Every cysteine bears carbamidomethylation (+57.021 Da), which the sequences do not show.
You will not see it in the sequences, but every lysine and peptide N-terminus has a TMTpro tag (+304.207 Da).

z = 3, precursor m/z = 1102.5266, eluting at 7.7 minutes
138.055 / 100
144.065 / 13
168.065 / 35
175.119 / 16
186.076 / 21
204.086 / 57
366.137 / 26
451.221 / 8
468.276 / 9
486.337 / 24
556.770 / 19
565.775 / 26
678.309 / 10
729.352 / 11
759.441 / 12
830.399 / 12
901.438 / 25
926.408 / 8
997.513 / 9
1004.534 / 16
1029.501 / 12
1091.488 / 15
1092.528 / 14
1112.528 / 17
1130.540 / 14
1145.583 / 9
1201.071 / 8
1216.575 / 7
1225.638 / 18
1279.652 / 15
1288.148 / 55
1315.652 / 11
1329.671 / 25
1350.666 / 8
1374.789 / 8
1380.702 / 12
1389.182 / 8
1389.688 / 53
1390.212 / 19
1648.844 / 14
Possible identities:
- YTCTAQTIVDN[+730.2644]SSASADLVVR [good, 90%]
Monoisotopic mass: 3304.5564 Da
Protein match: Contactin-1 (CNTN1, Q12860)
Location: 581-601
Order not fixed by the main ion series: T2-C3, I8-N11, S12-D17, L18-V20
Matched peaks:
- 138.055: ox HexNAc fragment
- 144.065: ox HexNAc fragment
- 168.065: ox HexNAc-2H2O
- 175.119: y1
- 186.076: ox HexNAc-H2O
- 204.086: ox HexNAc
- 366.137: ox HexHexNAc
- 468.276: b1
- 486.337: y4
- 729.352: b3
- 830.399: b4
- 901.438: b5
- 1004.534: y10
- 1029.501: b6
- 1112.528: b7-H2O
- 1130.540: b7
- 1216.575: y12-NH3
- 1288.148: Y0(2+)
- 1315.652: y13-NH3
- 1389.688: Y1(2+)

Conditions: The sample material stems from Homo sapiens. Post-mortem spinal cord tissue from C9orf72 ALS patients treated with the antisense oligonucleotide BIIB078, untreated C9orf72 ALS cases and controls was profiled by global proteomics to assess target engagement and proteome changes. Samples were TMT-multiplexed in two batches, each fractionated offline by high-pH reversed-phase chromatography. Sample conditions: run type: fraction series; material: spinal cord tissue; extract: high-pH reversed-phase peptide fraction; fraction: 60. Enzyme: trypsin. How were the spectra acquired? On Orbitrap Astral, using HCD.